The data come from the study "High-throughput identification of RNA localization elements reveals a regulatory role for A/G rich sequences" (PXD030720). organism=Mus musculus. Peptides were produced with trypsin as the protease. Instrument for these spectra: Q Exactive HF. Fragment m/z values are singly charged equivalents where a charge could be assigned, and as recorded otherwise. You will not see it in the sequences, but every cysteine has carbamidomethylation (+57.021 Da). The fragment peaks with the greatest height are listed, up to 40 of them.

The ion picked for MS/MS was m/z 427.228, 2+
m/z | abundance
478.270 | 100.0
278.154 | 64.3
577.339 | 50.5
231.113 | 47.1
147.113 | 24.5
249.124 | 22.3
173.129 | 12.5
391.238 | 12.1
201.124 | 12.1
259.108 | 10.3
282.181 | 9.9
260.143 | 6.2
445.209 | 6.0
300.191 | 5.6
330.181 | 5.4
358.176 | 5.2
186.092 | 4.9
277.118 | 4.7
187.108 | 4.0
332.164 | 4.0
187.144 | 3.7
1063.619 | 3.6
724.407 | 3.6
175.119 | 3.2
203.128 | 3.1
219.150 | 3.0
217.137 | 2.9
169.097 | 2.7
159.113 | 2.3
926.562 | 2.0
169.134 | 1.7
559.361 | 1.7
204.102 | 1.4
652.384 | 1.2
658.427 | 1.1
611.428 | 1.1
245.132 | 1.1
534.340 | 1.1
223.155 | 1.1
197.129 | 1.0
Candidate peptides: {"EFVSIMK": "secure"}
Mods: none
Elemental formula: C39H64N8O11S
Intensity explained: 81%
Bonds covered: 6 of 6
From protein: Calcium uptake protein 1, mitochondrial (Micu1, Q8VCX5)
Position in protein: 434-440
Organism: Mus musculus
Residues whose order the peaks leave open: none
Peak labels: y(1) (147.113), VS-CO internal (159.113), VS-H2O internal (169.097), SI-CO internal (173.129), VS internal (187.108), SI internal (201.124), IM-CO internal (217.137), IM internal (245.132), a(2) (249.124), b(2)-H2O (259.108), y(2)-H2O (260.143), b(2) (277.118), y(2) (278.154), VSI-H2O internal (282.181), VSI internal (300.191), SIM internal (332.164), b(3)-H2O (358.176), y(3) (391.238), b(4)-H2O (445.209), y(4) (478.270), y(5) (577.339), y(6) (724.407)